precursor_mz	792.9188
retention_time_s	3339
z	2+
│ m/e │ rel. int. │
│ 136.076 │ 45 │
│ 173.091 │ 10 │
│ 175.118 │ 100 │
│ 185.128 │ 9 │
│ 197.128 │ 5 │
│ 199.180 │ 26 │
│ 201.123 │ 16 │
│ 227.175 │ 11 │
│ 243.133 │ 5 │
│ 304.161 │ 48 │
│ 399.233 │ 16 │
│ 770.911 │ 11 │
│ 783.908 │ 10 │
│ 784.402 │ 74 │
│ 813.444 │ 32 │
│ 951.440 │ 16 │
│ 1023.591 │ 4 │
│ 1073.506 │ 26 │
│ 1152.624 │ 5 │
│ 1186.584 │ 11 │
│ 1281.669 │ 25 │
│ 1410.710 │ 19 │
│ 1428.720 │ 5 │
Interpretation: RLELPLTAEEEER
ID confidence: 0.99
Mods: none; Elemental formula: C67H113N19O25; Calculated mass: 1583.8155 Da; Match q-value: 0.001; Observed mass: 1583.823 Da; Residues whose order the peaks leave open: L2-E3, P5-E9
Fragment matches:
173.091 → int TA
175.118 → y1
243.133 → int LE
304.161 → y2
399.233 → b3
783.908 → precursor-H2O^2
784.402 → precursor-NH3^2
1023.591 → b9
1073.506 → y9
1152.624 → b10
1186.584 → y10
1281.669 → b11
1410.710 → b12
1428.720 → y12

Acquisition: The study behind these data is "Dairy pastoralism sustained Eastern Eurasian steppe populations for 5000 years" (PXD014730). Recorded for this sample: organism: Homo sapiens (ancient); material: dental calculus; extract: demineralized, SP3 protein extraction. Peptides were produced with trypsin as the protease. Spectra were acquired on Q Exactive.